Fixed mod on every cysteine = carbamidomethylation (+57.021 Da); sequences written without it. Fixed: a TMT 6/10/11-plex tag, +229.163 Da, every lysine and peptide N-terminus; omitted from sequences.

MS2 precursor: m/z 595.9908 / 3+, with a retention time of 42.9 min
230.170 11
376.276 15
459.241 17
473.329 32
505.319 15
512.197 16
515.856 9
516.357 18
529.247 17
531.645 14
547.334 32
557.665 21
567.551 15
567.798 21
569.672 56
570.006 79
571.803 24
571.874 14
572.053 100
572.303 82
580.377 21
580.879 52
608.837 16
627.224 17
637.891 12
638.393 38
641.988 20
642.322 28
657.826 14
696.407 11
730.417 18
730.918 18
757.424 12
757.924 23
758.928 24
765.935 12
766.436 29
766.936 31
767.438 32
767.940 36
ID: S[Phospho]DDETVKPK (good)
Mods: phosphorylation on S1
Formula: C66[13C]12H132N14[15N]3O27P
Calculated monoisotopic mass: 1784.9530 Da
Precursor mass error: -1.3 ppm
Backbone bonds with an ion: 5 of 8
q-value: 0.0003
Protein: Serine/arginine-rich splicing factor 4 (PF3D7_1022400, Q8IJI0)
Ions assigned:
230.170 11 tag ion
376.276 15 y1
459.241 17 n/a
473.329 32 y2
505.319 15 n/a
512.197 16 b2
515.856 9 y5^2+
516.357 18 n/a
529.247 17 b3-H3PO4
531.645 14 n/a
547.334 32 n/a
557.665 21 n/a
567.551 15 n/a
567.798 21 n/a
569.672 56 n/a
570.006 79 n/a
571.803 24 n/a
571.874 14 n/a
572.053 100 n/a
572.303 82 n/a
580.377 21 y6^2+
580.879 52 n/a
608.837 16 n/a
627.224 17 b3
637.891 12 y7^2+
638.393 38 n/a
641.988 20 n/a
642.322 28 n/a
657.826 14 n/a
696.407 11 n/a
730.417 18 n/a
730.918 18 n/a
757.424 12 n/a
757.924 23 n/a
758.928 24 n/a
765.935 12 n/a
766.436 29 n/a
766.936 31 n/a
767.438 32 n/a
767.940 36 n/a

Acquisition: Derived from Plasmodium falciparum 3D7. Recorded for this sample: strain: 3D7 DiCre PP7-HA:loxP; material: schizonts (saponin-lysed parasite pellet); medium: RPMI 1640 with Albumax II in human erythrocytes; extract: SMOAC phosphopeptide enrichment, basic reversed-phase fractionation; tmt channels: vehicle (DMSO) vs rapamycin-induced PP7 disruption, 5 each; fraction: fraction 4. Digestion enzyme: trypsin. Spectra were acquired by CID fragmentation; the instrument was Orbitrap Eclipse.